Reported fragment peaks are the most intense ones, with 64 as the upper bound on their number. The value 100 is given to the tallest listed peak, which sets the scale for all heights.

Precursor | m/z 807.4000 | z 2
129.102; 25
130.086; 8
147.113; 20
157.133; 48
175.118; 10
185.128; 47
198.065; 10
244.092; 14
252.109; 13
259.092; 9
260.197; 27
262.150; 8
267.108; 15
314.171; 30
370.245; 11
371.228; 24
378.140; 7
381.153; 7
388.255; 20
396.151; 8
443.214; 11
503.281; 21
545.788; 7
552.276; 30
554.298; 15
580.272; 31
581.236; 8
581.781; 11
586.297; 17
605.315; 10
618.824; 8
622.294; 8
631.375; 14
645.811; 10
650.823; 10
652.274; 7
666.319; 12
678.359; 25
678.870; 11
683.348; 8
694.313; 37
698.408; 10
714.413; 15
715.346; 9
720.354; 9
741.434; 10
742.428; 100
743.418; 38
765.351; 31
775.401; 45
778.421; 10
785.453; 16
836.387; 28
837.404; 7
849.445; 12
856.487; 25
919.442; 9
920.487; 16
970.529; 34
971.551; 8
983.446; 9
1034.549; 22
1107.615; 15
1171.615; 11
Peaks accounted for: 147.113 y1 +K, 260.197 y2 +L, 388.255 y3 +Q, 503.281 y4 +D, 631.375 y5 +K, 849.445 y7 +AM[Oxidation], 920.487 y8 +A, 586.297 y10(2+) +HN, 650.823 y11(2+) +E, 715.346 y12(2+) +E, 185.128 b2 +AL, 314.171 b3 +E, 443.214 b4 +E, 580.272 b5 +H, 694.313 b6 +N, 765.351 b7 +A, 836.387 b8 +A, 129.102 y1-18, 130.086 y1-17, 370.245 y3-18, 371.228 y3-17, 714.413 y6-64, 785.453 y7-64, 856.487 y8-64, 970.529 y9-64, 554.298 y10-64(2+), 618.824 y11-64(2+), 157.133 a2, 552.276 a5, 666.319 a6, 775.401 parent-64(2+), 244.092 internal DQ, 252.109 internal HN, 259.092 internal EE, 267.108 internal EH, 378.140 internal EEH-18, 381.153 internal EHN, 396.151 internal EEH
Best match: ALEEHNAAM[Oxidation]KDQLK
Estimated confidence: firm
Other possibilities: none
PTMs: oxidation on M9
Formula: C67H112N20O24S
Monoisotopic mass: 1612.7879 Da
Precursor error: -1.5 ppm
Explained intensity: 66%
Protein: Hamartin (TSC1, Q92574)
Protein positions: 728-741
Observed mass: 1612.785 Da

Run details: Species sampled: Homo sapiens. Sample details: clinical group: histologically normal; time: fetal; material: gut; extract: basic reversed-phase peptide fractionation; method: basic reversed-phase fractionation, LTQ Orbitrap Elite; fraction: 17. For these spectra the fragmentation method was HCD.